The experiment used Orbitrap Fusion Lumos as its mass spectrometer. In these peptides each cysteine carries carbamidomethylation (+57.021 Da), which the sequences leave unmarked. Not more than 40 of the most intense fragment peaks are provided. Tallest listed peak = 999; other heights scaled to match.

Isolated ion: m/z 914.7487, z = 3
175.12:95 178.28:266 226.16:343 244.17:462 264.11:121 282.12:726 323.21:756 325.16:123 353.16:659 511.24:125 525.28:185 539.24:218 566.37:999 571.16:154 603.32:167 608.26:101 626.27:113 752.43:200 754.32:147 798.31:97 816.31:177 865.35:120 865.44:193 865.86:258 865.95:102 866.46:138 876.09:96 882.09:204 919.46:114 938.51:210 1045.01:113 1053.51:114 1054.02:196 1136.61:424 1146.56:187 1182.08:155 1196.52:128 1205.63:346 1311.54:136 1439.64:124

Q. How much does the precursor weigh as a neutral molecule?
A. Neutral mass = 3 × (m/z − 1.00728) = 2741.224 Da.

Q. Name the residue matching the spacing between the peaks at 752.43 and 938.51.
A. Here the gap is 186.08, a match for tryptophan (W) with its residue mass of 186.08.

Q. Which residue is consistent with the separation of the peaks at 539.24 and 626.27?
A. A gap of 87.03 fits serine (S), residue mass 87.03.

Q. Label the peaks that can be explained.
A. y5 at 566.37, int. PPK at 323.21, b3 at 282.12, b4 at 353.16, y2 at 244.17, y10 at 1136.61, y11-H3PO4 at 1205.63, y2-H2O at 226.16, b5 at 539.24, y8 at 938.51, parent-H3PO4+++ at 882.09, y7 at 752.43, y20-H3PO4++ iso1 at 1054.02, y21-H3PO4++ at 1146.56, y11-H3PO4++ at 603.32, y22-H3PO4++ at 1182.08, b8 at 754.32, b13 at 1311.54, b12 at 1196.52, a5 at 511.24, b14 at 1439.64, a4 at 325.16, b3-H2O at 264.11, y20-H3PO4++ at 1053.51, b6 at 626.27, b6-H2O at 608.26

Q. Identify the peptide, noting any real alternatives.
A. SGHAWSGAANQEDKS[Phospho]PTWGEPPKPK
Chance of being right: 98%

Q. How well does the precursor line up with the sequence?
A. Expected m/z 914.7484; deviation +0.3 ppm.